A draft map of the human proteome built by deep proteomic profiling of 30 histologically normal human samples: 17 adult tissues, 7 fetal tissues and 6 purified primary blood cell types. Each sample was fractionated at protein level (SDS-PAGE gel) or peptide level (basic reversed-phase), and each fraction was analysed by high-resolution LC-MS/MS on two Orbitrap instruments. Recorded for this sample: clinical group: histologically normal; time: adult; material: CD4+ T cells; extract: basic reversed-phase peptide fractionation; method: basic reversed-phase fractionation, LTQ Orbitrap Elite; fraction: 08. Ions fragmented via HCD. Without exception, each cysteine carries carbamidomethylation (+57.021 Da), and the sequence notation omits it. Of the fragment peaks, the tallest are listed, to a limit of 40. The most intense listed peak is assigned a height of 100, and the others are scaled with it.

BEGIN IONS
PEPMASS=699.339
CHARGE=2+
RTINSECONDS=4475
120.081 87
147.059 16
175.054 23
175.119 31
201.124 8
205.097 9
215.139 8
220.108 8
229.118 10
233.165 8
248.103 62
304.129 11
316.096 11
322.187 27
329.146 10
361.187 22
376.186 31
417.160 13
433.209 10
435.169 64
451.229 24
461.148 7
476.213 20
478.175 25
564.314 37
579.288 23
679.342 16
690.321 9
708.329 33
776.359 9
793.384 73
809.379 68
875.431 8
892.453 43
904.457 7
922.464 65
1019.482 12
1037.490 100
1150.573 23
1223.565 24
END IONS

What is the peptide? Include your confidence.
[+43.0058]-GFLDLTEQEFR
Reliability: 99%

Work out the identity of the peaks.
{"120.08": "F immonium", "175.12": "y1+", "201.12": "int(LD-CO)", "215.14": "int(LT)", "220.11": "a2+", "229.12": "int(LD)", "248.10": "b2+", "322.19": "y2+", "361.19": "b3+", "376.19": "int(FLD)", "451.23": "y3+", "476.21": "b4+", "579.29": "y4+", "708.33": "y5+", "809.38": "y6+", "904.46": "y7-H2O+", "922.46": "y7+", "1019.48": "y8-H2O+", "1037.49": "y8+", "1150.57": "y9+", "1223.57": "b10+"}

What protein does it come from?
Eukaryotic translation initiation factor 3 subunit L (EIF3L, Q9Y262), residues 477 to 487.

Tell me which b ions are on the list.
b2, b3, b4 and b10.